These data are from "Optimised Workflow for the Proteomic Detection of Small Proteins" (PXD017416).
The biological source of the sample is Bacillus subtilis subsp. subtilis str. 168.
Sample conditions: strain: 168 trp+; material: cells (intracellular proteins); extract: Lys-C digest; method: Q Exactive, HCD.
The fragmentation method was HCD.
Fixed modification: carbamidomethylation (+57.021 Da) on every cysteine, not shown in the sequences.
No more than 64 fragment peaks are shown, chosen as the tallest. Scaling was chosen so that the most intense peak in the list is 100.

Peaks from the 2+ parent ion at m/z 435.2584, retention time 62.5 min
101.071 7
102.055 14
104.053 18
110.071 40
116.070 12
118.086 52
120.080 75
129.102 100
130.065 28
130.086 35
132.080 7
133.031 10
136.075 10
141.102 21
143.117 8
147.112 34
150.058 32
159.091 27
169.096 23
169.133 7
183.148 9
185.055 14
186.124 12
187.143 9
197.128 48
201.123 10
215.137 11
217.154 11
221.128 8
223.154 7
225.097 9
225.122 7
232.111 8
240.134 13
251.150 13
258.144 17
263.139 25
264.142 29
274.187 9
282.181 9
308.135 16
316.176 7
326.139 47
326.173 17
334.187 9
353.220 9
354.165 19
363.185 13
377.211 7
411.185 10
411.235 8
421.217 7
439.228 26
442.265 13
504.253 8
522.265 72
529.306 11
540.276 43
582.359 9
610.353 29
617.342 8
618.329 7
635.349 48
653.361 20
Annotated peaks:
y1 +V 118.086
y2 +V 217.154
b4 439.228
b5 +T 540.276
b6 +I 653.361
b3-H2O 308.135
b4-H2O 421.217
b5-H2O 522.265
b6-H2O 635.349
a4 411.235
imm H 110.071
Sequence: TSHITIVV
P(correct): 0.98
Formula: C39H68N10O12; Calculated monoisotopic mass: 868.5018 Da; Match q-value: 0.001; Source protein: Large ribosomal subunit protein uL22 (rplV, P42060); Position in protein: 100-107; Protein's organism: Bacillus subtilis; Neutral mass: 868.502 Da; Cleavage: one end was not made by the enzyme